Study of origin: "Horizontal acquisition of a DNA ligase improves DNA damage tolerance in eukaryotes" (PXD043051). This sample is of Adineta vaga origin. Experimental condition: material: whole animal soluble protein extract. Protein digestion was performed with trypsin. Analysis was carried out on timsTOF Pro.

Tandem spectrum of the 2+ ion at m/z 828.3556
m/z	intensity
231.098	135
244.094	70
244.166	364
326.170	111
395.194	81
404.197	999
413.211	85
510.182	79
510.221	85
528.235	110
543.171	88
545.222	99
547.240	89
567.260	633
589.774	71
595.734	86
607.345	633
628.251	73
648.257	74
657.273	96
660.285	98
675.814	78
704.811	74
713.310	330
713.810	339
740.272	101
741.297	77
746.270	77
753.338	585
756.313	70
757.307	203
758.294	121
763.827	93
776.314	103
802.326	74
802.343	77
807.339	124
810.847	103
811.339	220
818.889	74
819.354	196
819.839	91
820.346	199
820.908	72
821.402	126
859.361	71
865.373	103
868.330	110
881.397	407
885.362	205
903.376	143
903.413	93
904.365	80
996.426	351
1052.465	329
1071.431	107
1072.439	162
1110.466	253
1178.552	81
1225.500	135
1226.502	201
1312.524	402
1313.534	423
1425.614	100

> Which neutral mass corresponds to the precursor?
Result 1654.697 Da; calc: (m/z − 1.00728) × 2.

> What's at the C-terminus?
K (lysine).

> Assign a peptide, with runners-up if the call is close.
ETLSDNDQWYC(cam)PK
Estimated confidence: 99%

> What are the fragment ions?
244.166 → y2 +PK
404.197 → y3 +C(cam)
567.260 → y4 +Y
753.338 → y5 +W
881.397 → y6 +Q
996.426 → y7 +D
1110.466 → y8 +N
1225.500 → y9 +D
1312.524 → y10 +S
1425.614 → y11 +L
713.310 → y11^2+
763.827 → y12^2+ +T
231.098 → b2 +ET
660.285 → b6
903.376 → b8 +DQ
648.257 → y10-NH3^2+
326.170 → b3-H2O
528.235 → b5-H2O
757.307 → b7-H2O
885.362 → b8-H2O
1071.431 → b9-H2O
819.354 → parent-H2O^2+
819.839 → parent-NH3^2+
244.094 → int. DQ
510.182 → int. WYC(cam)
713.810 → y11^2+ isotope
1226.502 → y9 isotope
1313.534 → y10 isotope

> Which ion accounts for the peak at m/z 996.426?
m/z 996.426 is y7: the last 7 residues (DQWYCPK), charge 1+.

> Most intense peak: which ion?
The peak at m/z 404.197 is the ion y3, which here means the last 3 residues (CPK), charge 1+.

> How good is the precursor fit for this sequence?
The expected m/z is 828.3539, making the error +2.0 ppm.